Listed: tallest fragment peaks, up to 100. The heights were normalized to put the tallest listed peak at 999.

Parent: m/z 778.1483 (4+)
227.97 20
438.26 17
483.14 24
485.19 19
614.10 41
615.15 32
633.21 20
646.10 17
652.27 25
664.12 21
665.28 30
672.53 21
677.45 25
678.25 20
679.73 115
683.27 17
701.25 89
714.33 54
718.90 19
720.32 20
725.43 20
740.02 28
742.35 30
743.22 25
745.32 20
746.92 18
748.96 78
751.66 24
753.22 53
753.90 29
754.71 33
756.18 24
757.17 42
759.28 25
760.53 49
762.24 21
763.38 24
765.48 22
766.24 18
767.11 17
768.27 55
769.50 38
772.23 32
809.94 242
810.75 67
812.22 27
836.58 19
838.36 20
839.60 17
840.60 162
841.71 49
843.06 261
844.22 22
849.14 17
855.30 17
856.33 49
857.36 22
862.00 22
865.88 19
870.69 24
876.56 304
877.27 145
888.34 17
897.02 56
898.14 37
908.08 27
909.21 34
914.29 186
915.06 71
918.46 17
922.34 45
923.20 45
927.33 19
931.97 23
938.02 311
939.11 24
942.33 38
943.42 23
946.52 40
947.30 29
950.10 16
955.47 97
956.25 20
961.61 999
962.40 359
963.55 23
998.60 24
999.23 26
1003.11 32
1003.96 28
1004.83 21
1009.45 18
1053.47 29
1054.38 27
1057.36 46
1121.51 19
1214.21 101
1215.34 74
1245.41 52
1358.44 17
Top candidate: VQAALTVPSHPYGITLLNCDGHSMTLGWK, probability 70%
Precursor neutral mass: 3108.564 Da
Fragment ions: y22³⁺ = 809.94; y23³⁺ = 843.06; y24³⁺ = 876.56; y25³⁺ = 914.29; y26³⁺ = 938.02; y27³⁺ = 961.61; y19²⁺ = 1053.47; y22²⁺ = 1214.21

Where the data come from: Digestion was done with trypsin. Fragmentation: CID. Expect fragment mass errors of up to 0.5 m/z.